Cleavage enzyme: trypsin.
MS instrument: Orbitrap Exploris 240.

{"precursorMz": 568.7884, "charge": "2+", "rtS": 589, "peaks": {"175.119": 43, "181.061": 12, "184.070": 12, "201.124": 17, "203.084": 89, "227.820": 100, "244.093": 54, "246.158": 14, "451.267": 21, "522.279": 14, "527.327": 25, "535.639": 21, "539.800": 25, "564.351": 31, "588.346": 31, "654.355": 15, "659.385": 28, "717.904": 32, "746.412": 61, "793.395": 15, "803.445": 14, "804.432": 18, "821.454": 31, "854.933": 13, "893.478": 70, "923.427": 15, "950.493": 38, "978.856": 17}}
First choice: DQFSATVGVGR
P(correct): 0.99
Modified residues: none
Calculated mass: 1135.5622 Da
Share of listed intensity explained: 33%
Backbone bonds with an ion: 5 of 10
Peak annotations:
175.119 y1
244.093 b2
588.346 y6
659.385 y7
746.412 y8
893.478 y9